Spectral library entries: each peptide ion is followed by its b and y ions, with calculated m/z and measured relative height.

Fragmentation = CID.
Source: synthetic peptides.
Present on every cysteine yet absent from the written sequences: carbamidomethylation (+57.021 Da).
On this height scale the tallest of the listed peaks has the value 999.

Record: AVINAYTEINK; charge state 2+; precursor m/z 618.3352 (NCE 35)
[261.156, 110] <y2+>, [284.197, 110] <b3+>, [374.240, 100] <y3+>, [398.240, 70] <b4+>, [469.277, 300] <b5+>,
[476.740, 20] <y8++>, [503.282, 180] <y4+>, [533.282, 999] <y9++>, [582.817, 30] <y10++>, [604.330, 300] <y5+>,
[632.340, 110] <b6+>, [733.388, 70] <b7+>, [767.393, 749] <y6+>, [838.430, 350] <y7+>, [862.430, 70] <b8+>,
[952.473, 629] <y8+>, [975.515, 130] <b9+>, [1065.557, 330] <y9+>, [1089.557, 70] <b10+>

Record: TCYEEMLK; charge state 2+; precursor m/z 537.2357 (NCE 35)
[260.197, 20] <y2+>, [262.086, 230] <b2+>, [391.237, 40] <y3+>, [425.149, 30] <b3+>, [486.712, 140] <y7++>,
[520.280, 80] <y4+>, [554.192, 10] <b4+>, [649.323, 140] <y5+>, [683.234, 10] <b5+>, [812.386, 999] <y6+>,
[814.275, 30] <b6+>, [927.359, 30] <b7+>, [972.417, 20] <y7+>

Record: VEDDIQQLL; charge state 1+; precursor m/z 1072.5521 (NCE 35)
[459.172, 10] <b4+>, [501.303, 60] <y4+>, [572.256, 40] <b5+>, [700.315, 140] <b6+>, [729.414, 20] <y6+>,
[828.373, 350] <b7+>, [844.441, 20] <y7+>, [941.457, 999] <b8+>

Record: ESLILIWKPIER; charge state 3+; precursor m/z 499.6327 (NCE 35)
[257.653, 30] <y4++>, [321.700, 40] <y5++>, [414.740, 210] <y6++>, [471.282, 450] <y7++>, [514.298, 190] <y4+>,
[527.824, 999] <y8++>, [584.366, 100] <y9++>, [640.908, 30] <y10++>

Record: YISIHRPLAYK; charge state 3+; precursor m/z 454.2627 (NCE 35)
[277.155, 245] <b2+>, [296.179, 20] <y5++>, [364.187, 41] <b3+>, [374.229, 82] <y6++>, [385.719, 82] <b6++>,
[442.759, 367] <y7++>, [494.297, 41] <y4+>, [499.301, 61] <y8++>, [526.306, 20] <b9++>, [542.817, 999] <y9++>,
[591.350, 82] <y5+>, [599.359, 265] <y10++>, [607.838, 122] <b10++>

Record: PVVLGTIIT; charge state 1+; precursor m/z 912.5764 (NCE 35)
[296.197, 78] <b3+>, [409.281, 157] <b4+>, [466.302, 255] <b5+>, [567.350, 255] <b6+>, [617.387, 196] <y6+>,
[680.434, 823] <b7+>, [716.455, 78] <y7+>, [793.518, 999] <b8+>

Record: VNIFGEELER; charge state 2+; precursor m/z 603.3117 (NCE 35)
[175.119, 10] <y1+>, [214.119, 320] <b2+>, [304.162, 70] <y2+>, [327.203, 300] <b3+>, [417.246, 70] <y3+>,
[440.214, 10] <y7++>, [474.271, 150] <b4+>, [496.756, 120] <y8++>, [531.293, 30] <b5+>, [546.288, 120] <y4+>,
[553.777, 60] <y9++>, [660.335, 40] <b6+>, [675.331, 110] <y5+>, [732.352, 849] <y6+>, [789.378, 30] <b7+>,
[879.421, 999] <y7+>, [902.462, 50] <b8+>, [992.505, 410] <y8+>, [1031.504, 40] <b9+>, [1106.548, 30] <y9+>

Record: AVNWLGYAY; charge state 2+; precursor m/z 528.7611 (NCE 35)
[182.081, 412] <y1+>, [253.118, 285] <y2+>, [285.156, 48] <b3+>, [416.182, 143] <y3+>, [471.235, 317] <b4+>,
[473.203, 856] <y4+>, [584.319, 999] <b5+>, [586.287, 428] <y5+>, [641.341, 63] <b6+>, [772.366, 32] <y6+>,
[804.404, 349] <b7+>, [875.441, 698] <b8+>

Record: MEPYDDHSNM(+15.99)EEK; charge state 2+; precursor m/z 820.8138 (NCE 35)
[560.714, 10] <y9++>, [642.246, 10] <y10++>, [666.276, 10] <y5+>, [683.240, 10] <b11++>, [690.772, 999] <y11++>,
[753.308, 40] <y6+>, [755.294, 10] <y12++>, [888.319, 20] <b7+>, [890.367, 60] <y7+>, [1005.394, 40] <y8+>,
[1120.421, 40] <y9+>, [1365.472, 20] <b11+>, [1380.537, 50] <y11+>, [1494.515, 10] <b12+>

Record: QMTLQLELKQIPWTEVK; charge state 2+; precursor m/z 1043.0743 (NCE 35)
[375.224, 10] <y3+>, [474.238, 20] <b4+>, [476.271, 60] <y4+>, [602.297, 20] <b5+>, [621.366, 10] <y10++>,
[662.351, 30] <y5+>, [715.381, 20] <b6+>, [742.430, 30] <y12++>, [759.404, 999] <y6+>, [806.459, 40] <y13++>,
[844.423, 60] <b7+>, [855.966, 30] <b14++>, [863.001, 60] <y14++>, [872.488, 180] <y7+>, [913.525, 150] <y15++>,
[920.487, 40] <b15++>, [957.507, 90] <b8+>, [970.021, 50] <b16++>, [979.045, 70] <y16++>, [1000.546, 260] <y8+>,
[1085.602, 60] <b9+>, [1128.641, 240] <y9+>, [1213.661, 80] <b10+>, [1241.725, 220] <y10+>, [1326.745, 519] <b11+>,
[1370.768, 180] <y11+>, [1423.798, 10] <b12+>, [1483.852, 140] <y12+>, [1609.877, 30] <b13+>, [1611.911, 50] <y13+>,
[1710.925, 10] <b14+>, [1839.967, 30] <b15+>